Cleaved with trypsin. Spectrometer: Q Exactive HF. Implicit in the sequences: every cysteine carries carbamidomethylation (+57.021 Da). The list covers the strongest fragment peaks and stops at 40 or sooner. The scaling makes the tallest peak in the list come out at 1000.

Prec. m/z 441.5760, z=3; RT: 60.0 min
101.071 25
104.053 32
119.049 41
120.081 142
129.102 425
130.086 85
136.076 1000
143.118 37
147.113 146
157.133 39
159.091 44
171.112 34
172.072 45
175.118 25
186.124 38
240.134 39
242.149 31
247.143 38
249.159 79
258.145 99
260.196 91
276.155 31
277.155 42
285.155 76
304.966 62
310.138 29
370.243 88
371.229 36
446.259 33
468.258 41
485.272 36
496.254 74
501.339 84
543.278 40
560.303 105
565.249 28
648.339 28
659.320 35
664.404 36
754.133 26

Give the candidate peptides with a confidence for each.
KGFYYYIQIK
Assignment confidence: almost certain, 99%

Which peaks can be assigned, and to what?
101.071 → Imm-Q
120.081 → Imm-F
129.102 → y1-H2O
130.086 → y1-NH3
136.076 → Imm-Y
147.113 → y1
186.124 → b2
242.149 → int. IQ
249.159 → int. YI-CO
260.196 → y2
277.155 → int. YI
370.243 → y3-H2O
371.229 → y3-NH3
468.258 → a4
496.254 → b4
501.339 → y4
659.320 → b5
664.404 → y5

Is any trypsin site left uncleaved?
Yes; the enzyme missed 1, after K1.

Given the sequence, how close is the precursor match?
Theoretical m/z = 441.5763, thus error = -0.7 ppm.

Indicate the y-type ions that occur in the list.
y1, y2, y4 and y5.

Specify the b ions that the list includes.
b2, b4 and b5.